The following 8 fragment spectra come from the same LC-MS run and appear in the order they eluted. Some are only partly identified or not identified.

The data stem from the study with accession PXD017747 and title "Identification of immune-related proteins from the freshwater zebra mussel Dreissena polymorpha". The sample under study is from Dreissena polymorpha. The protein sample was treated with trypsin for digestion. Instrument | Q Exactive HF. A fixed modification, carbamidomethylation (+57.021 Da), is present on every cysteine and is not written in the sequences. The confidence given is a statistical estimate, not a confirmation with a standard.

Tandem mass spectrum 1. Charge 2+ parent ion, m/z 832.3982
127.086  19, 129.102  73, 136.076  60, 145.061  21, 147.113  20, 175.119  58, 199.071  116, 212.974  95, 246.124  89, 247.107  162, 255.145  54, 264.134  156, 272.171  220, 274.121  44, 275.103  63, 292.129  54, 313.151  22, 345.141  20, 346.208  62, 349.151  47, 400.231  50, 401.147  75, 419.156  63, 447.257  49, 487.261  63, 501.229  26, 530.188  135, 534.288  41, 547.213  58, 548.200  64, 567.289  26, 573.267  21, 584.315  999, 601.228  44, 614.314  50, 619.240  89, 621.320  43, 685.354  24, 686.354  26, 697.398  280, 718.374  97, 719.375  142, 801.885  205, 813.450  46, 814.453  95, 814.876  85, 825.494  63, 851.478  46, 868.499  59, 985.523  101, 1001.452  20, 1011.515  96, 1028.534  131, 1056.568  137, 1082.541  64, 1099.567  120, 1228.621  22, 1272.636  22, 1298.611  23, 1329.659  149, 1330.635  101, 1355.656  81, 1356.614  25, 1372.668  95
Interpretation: QYGSEACK(carb)LPSQPR, fairly confident, 90%
Calculated monoisotopic mass: 1662.7784 Da | Matched intensity: 54%
Peaks accounted for: 136.076 = imm. Y, 145.061 = GS internal, 175.119 = y1, 255.145 = y2-NH3, 264.134 = a2, 272.171 = y2, 274.121 = b2-H2O, 275.103 = b2-NH3, 292.129 = b2, 313.151 = PSQ internal, 345.141 = GSEA internal, 349.151 = b3, 400.231 = y3, 419.156 = b4-NH3, 487.261 = y4, 547.213 = b5-H2O, 548.200 = b5-NH3, 567.289 = y5-NH3, 584.315 = y5, 619.240 = b6-NH3, 697.398 = y6, 851.478 = y7-NH3, 868.499 = y7, 1028.534 = y8, 1082.541 = y9-NH3, 1099.567 = y9, 1228.621 = y10, 1298.611 = y11-NH3, 1372.668 = y12

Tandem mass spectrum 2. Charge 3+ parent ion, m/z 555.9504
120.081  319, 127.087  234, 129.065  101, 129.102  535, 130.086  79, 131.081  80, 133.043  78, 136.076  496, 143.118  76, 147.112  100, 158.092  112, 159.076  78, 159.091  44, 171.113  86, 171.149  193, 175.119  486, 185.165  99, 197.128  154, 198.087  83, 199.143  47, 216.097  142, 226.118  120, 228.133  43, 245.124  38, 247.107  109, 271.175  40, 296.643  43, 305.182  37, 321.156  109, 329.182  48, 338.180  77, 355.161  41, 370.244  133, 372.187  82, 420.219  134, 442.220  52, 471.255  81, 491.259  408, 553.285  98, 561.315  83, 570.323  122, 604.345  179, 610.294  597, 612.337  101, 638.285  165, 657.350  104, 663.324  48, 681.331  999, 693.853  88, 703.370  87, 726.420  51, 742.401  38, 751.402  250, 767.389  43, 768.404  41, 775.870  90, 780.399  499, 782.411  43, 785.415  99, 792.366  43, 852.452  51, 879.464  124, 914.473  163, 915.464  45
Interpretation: DKQEHIYFIAGTSR with an M+1 precursor, confident, 98%
Calculated monoisotopic mass: 1663.8318 Da | Matched intensity: 38%
Peaks accounted for: 120.081 = imm. F, 136.076 = imm. Y, 158.092 = y1-NH3, 175.119 = y1, 226.118 = b2-H2O, 245.124 = y2-NH3, 355.161 = b3-NH3, 372.187 = b3, 420.219 = y4, 491.259 = y5, 604.345 = y6, 610.294 = a5, 638.285 = b5, 751.402 = y7, 914.473 = y8

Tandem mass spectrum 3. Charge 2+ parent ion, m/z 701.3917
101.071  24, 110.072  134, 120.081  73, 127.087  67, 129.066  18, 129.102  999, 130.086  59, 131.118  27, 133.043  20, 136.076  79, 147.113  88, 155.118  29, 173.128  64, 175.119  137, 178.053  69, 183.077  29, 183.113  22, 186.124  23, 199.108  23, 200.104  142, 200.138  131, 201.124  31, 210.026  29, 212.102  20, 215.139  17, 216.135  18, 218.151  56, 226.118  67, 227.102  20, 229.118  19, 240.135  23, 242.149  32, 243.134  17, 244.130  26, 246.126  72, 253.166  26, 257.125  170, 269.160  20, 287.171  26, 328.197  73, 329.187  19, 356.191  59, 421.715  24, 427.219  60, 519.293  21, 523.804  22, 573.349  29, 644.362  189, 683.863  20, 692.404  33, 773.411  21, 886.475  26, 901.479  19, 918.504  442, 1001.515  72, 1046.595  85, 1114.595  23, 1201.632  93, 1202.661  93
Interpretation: AKSIDLEPSLEAK with an M+1 precursor, fairly confident, 90%
Calculated monoisotopic mass: 1399.7559 Da | Matched intensity: 44%
Peaks accounted for: 129.102 = y1-H2O, 130.086 = y1-NH3, 147.113 = y1, 183.113 = b2-NH3, 200.138 = b2, 201.124 = y2-NH3, 218.151 = y2, 269.160 = b3-H2O, 287.171 = b3, 329.187 = y3-H2O, 427.219 = LEPS internal, 644.362 = y6, 773.411 = y7, 886.475 = y8, 1001.515 = y9, 1114.595 = y10, 1201.632 = y11

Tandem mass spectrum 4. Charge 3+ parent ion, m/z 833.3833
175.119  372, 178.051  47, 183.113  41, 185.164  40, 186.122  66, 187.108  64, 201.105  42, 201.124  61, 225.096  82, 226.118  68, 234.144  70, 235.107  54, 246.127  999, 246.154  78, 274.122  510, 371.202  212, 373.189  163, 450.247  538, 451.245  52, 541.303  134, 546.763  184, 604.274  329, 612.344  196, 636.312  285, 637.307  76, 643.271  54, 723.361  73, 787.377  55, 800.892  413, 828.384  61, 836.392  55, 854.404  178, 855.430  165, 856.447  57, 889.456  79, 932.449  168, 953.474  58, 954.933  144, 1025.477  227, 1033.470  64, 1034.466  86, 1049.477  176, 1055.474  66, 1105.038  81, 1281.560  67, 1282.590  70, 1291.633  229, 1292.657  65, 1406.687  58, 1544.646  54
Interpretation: TGKTTYAMVFDTMCNYAGLHSK with an M+2 precursor, fairly confident, 90%
Calculated monoisotopic mass: 2495.1283 Da | Matched intensity: 17%
Peaks accounted for: 234.144 = y2, 371.202 = y3, 541.303 = y5, 612.344 = y6, 723.361 = b7, 836.392 = b8-H2O, 854.404 = b8, 889.456 = y8, 953.474 = b9, 1049.477 = y9, 1281.560 = y11

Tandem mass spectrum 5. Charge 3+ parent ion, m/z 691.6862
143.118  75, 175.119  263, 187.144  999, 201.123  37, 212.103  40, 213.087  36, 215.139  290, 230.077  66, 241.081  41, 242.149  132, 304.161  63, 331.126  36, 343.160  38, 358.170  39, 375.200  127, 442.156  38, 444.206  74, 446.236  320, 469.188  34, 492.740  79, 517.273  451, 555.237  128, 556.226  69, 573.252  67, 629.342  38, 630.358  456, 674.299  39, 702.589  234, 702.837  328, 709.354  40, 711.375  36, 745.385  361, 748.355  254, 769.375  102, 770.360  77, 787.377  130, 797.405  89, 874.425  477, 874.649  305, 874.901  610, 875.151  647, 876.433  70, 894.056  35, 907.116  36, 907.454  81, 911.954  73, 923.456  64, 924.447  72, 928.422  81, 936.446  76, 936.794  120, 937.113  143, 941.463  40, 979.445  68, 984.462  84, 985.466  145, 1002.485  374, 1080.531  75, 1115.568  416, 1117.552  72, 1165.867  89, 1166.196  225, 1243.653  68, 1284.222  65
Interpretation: no reliable match

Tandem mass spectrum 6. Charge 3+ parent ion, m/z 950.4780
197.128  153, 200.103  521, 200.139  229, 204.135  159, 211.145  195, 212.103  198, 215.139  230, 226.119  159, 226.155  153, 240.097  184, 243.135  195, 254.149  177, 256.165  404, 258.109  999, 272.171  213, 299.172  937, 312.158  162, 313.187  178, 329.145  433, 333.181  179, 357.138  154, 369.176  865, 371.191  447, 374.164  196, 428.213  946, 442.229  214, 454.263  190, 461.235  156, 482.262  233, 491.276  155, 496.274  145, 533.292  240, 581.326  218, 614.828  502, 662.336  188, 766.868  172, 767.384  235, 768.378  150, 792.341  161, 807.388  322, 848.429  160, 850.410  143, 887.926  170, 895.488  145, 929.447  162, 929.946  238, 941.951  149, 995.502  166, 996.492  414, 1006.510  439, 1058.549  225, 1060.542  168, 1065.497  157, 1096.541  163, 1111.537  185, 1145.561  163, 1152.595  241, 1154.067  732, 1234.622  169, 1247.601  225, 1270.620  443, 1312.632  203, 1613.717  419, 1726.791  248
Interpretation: VAQEIPGVDIVLGGHDHDYGIETVEGK with an M+2 precursor, fairly confident, 90%
Calculated monoisotopic mass: 2846.4087 Da | Matched intensity: 41%
Peaks accounted for: 204.135 = y2, 254.149 = PGV internal, 299.172 = b3, 329.145 = AQE internal, 333.181 = y3, 369.176 = PGVD internal, 371.191 = QEI internal, 428.213 = b4, 442.229 = AQEI internal, 482.262 = PGVDI internal, 533.292 = y5, 581.326 = PGVDIV internal, 662.336 = y6, 995.502 = y9, 1096.541 = y21-H2O++, 1145.561 = y22-NH3++, 1154.067 = y22++, 1247.601 = y11, 1613.717 = y15, 1726.791 = y16

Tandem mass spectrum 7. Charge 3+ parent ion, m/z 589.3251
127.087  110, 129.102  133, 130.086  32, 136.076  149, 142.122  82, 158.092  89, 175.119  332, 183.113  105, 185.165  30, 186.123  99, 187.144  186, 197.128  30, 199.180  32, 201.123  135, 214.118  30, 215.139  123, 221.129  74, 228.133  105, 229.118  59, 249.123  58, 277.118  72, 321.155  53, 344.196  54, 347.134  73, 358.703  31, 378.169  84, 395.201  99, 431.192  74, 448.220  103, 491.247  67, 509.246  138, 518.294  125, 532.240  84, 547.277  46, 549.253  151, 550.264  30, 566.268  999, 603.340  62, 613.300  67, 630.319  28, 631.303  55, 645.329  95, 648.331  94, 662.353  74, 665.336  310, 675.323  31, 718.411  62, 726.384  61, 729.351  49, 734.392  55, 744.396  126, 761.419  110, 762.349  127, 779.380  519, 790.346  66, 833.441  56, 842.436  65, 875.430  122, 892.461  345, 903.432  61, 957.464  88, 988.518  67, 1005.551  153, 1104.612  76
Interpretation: none found

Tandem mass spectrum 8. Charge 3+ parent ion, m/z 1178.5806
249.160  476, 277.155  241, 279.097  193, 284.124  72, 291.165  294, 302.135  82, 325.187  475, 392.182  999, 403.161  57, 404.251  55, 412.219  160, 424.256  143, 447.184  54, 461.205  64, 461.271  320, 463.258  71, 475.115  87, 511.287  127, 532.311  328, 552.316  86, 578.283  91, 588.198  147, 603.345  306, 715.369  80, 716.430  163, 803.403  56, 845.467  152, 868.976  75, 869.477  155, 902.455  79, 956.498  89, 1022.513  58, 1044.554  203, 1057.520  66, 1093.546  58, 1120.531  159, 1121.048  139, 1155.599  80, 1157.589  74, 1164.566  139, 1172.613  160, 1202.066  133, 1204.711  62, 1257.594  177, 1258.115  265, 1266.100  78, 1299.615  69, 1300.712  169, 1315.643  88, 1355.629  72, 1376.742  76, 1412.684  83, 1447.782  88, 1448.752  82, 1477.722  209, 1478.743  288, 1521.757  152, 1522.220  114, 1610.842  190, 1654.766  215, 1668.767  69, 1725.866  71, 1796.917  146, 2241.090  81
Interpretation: LYDVSPNLVQYGAAEDAN(deam)YFKQAQELAAGISGK with an M+2 precursor, fairly confident, 90%
Calculated monoisotopic mass: 3530.7205 Da | Matched intensity: 69%
Peaks accounted for: 249.160 = a2, 277.155 = b2, 279.097 = YD internal, 284.124 = DVS-H2O internal, 291.165 = y3, 302.135 = DVS internal, 325.187 = PNL internal, 392.182 = b3, 404.251 = y4, 412.219 = SPNL internal, 424.256 = PNLV internal, 461.271 = y5, 532.311 = y6, 552.316 = PNLVQ internal, 578.283 = b5, 603.345 = y7, 715.369 = PNLVQY internal, 716.430 = y8, 845.467 = y9, 902.455 = b8, 956.498 = y10-NH3, 1044.554 = y11, 1120.531 = y22++, 1155.599 = y12-NH3, 1172.613 = y12, 1202.066 = y23++, 1257.594 = y24-NH3++, 1266.100 = y24++, 1300.712 = y13, 1315.643 = y25++, 1447.782 = y14, 1477.722 = y28++, 1610.842 = y15, 1725.866 = y16, 1796.917 = y17